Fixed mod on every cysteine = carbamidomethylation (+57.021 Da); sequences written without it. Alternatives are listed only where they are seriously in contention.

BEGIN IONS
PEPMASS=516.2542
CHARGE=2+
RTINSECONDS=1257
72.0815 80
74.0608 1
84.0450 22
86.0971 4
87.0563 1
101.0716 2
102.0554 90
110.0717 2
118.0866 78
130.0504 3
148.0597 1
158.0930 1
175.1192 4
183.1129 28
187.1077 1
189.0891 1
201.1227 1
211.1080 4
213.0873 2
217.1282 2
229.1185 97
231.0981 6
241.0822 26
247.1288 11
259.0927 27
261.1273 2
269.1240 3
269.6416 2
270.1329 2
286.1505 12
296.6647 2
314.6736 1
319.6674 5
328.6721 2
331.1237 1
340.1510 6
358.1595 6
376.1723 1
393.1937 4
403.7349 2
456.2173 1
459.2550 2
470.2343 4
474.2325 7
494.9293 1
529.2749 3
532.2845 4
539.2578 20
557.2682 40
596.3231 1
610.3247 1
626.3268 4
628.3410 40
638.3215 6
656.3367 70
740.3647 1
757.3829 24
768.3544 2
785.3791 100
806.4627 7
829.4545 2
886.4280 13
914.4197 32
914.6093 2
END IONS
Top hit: REPSSVEEV
Confidence: confident, 99%
Modified residues: none
Calculated mass: 1030.4931 Da
Error: +0.7 ppm
Matched intensity: 89%
Backbone bonds with an ion: 6 of 8
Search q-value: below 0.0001
From protein: DNA-directed RNA polymerase subunit beta (rpoB, Q0RRT0)
Measured neutral mass: 1030.494 Da
Ion assignments: y1 118.0866, y2 247.1288, y3 376.1723, b2 286.1505, b4 470.2343, b5 557.2682, b6 656.3367, b6(2+) 328.6721, b7 785.3791, b7(2+) 393.1937, b8 914.4197, y2-18 229.1185, y3-18 358.1595, b2-17 269.1240, b5-18 539.2578, b5-18(2+) 270.1329, b6-18 638.3215, b6-18(2+) 319.6674, b7-17 768.3544, a5 529.2749, a6 628.3410, a7 757.3829, a8 886.4280, int(SV) 187.1077, int(EE-28) 231.0981, int(EE-18) 241.0822, int(EE) 259.0927, imm V 72.0815, imm E-18 84.0450, imm E 102.0554

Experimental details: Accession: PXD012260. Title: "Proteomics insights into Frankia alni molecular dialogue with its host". The specimen is from Frankia alni ACN14a. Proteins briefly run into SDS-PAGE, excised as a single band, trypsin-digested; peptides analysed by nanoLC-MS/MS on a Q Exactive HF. Sample conditions: strain: ACN14a. The proteins had been digested by trypsin.